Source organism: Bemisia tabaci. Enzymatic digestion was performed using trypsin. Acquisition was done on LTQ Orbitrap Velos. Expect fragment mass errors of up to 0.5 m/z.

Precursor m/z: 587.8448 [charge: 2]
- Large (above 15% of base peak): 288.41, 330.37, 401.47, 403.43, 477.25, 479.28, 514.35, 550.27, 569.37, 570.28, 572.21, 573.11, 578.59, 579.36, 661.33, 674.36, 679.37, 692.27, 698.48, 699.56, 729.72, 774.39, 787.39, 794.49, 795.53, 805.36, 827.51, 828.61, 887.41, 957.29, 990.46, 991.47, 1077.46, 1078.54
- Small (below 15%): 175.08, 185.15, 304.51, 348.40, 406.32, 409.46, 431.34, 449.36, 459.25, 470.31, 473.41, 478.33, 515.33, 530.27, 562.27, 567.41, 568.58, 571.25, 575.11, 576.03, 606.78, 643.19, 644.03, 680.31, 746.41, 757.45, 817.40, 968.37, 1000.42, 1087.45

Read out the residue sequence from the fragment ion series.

Taking the precursor at m/z 587.8448 with its charge of 2+, we get a neutral mass of 1173.675 Da.

From the C-terminus, the y series, with water plus one proton (19.018) as its origin:
y1 175.08: +156.06 = R
y2 288.41: +113.33 = L/I
y3 401.47: +113.06 = L/I
y4 514.35: +112.88 = L/I
y6 698.48: +184.13 = a gap consistent with A + L/I, or P + S
y7 827.51: +129.03 = E
y8 990.46: +162.95 = Y
y9 1077.46: +87.00 = S
Delta (MH+ - last y): 97.22 = P

b ions read from the N-terminal end; the starting point is a proton (1.007):
b2 185.15: +184.14 = a gap consistent with A + L/I, or P + S
b4 477.25: +292.10 = a gap consistent with E + Y
b6 661.33: +184.08 = a gap consistent with A + L/I, or P + S
b7 774.39: +113.06 = L/I
b8 887.41: +113.02 = L/I
b9 1000.42: +113.01 = L/I
Between the last b ion and the whole peptide (MH+ - H2O): 156.25 = R

Combined: PSYE[gap 184.08]LLLR. These steps give only the mass of each gap. Mass does not tell L from I, so L stands for either.

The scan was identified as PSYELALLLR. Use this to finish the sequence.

184.08: LA, 184.121 by calculation
The whole peptide comes to 1173.676 Da, against 1173.675 measured.

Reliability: 99%
Assigned peaks: 175.08 y1, 288.41 y2, 401.47 y3, 514.35 y4, 698.48 y6, 827.51 y7, 990.46 y8, 1077.46 y9, 185.15 b2, 477.25 b4, 661.33 b6, 774.39 b7, 887.41 b8, 1000.42 b9, 459.25 b4-H2O, 572.21 b5-H2O, 578.59 parent-H2O 2+, 478.33 b4 M+1, 515.33 y4 M+1, 699.56 y6 M+1, 828.61 y7 M+1, 991.47 y8 M+1, 1078.54 y9 M+1